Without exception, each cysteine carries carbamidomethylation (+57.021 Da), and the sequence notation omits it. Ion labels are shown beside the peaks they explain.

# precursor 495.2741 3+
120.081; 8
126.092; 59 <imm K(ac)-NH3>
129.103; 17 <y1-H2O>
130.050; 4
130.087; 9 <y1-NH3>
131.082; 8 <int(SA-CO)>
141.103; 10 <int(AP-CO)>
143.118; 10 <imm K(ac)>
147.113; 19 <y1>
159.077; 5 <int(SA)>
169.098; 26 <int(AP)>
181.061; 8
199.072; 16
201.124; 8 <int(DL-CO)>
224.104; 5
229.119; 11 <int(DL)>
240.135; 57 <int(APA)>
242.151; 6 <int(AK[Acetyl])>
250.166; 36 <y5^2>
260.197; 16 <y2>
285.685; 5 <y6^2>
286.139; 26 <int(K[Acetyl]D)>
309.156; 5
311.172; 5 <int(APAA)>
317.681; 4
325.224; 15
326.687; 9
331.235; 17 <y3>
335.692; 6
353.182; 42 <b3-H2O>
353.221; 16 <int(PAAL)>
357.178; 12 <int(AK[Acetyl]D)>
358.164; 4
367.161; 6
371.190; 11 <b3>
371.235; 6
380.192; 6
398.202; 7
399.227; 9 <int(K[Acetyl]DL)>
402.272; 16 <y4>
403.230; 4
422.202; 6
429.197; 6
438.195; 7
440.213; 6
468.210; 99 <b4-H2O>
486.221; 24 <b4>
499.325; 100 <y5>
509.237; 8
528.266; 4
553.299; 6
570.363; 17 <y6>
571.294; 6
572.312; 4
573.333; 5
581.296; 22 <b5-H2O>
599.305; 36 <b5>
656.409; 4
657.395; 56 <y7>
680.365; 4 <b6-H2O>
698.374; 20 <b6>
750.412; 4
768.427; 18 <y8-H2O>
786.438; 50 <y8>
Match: EAK[Acetyl]DLVESAPAALK
Posterior probability: 65%
Close rivals: [Acetyl]-EAKDLVESAPAALK (confidence 20%)
The site of the modification is ambiguous.
Measured neutral mass: 1482.800 Da

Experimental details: Peptides were produced with trypsin as the protease. The method of fragmentation was HCD.